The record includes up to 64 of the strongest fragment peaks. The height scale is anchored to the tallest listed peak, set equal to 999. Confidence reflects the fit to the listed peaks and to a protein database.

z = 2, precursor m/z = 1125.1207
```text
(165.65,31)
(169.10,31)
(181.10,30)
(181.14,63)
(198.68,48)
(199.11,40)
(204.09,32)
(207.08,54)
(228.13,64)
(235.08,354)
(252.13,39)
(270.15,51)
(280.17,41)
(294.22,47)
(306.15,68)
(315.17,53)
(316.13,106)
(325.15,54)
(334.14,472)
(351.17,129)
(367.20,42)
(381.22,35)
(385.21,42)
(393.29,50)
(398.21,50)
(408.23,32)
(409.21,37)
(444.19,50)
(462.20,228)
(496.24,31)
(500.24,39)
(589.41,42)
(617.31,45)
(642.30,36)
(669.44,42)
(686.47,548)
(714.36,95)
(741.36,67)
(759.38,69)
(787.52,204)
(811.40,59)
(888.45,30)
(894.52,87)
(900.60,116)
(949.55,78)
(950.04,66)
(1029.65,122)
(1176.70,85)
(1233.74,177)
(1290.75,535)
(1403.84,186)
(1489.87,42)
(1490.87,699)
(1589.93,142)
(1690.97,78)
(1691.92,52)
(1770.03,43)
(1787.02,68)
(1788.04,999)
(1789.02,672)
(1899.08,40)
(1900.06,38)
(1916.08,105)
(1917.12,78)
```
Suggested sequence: M[Oxidation]SVQPTVSLGGFEITPPVVLR[Label:13C(6)] (confident)
Modifications: oxidation on M1 and a heavy SILAC label on R21; Calculated mass: 2248.2233 Da; Cleavages seen: 18 of 20; Protein: Nucleophosmin (NPM1, P06748); Position in protein: 81-101; Stretches of unproven order: M1-S2, P17-V18
Interpreted peaks: 181.14 y1+, 294.22 y2+, 393.29 y3+, 589.41 y5+, 686.47 y6+, 787.52 y7+, 900.60 y8+, 1029.65 y9+, 1176.70 y10+, 1233.74 y11+, 1290.75 y12+, 1403.84 y13+, 1490.87 y14+, 1589.93 y15+, 1690.97 y16+, 1788.04 y17+, 894.52 y17++, 1916.08 y18+, 235.08 b2+, 334.14 b3+, 462.20 b4+, 759.38 b7+, 669.44 y6-NH3+, 1770.03 y17-H2O+, 1899.08 y18-NH3+, 949.55 y18-H2O++, 950.04 y18-NH3++, 270.15 b3-CH4SO+, 316.13 b3-H2O+, 398.21 b4-CH4SO+, 444.19 b4-H2O+, 642.30 b6-H2O+, 741.36 b7-H2O+, 207.08 a2+, 306.15 a3+, 181.10 internal PT-H2O, 199.11 internal PT, 228.13 internal VQ, 315.17 internal SVQ, 385.21 internal PTVS

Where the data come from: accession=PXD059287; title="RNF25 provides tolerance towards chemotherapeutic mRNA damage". The origin of the sample is Homo sapiens. Proteolytic enzyme: trypsin. Run on Q Exactive Plus, fragmented with HCD.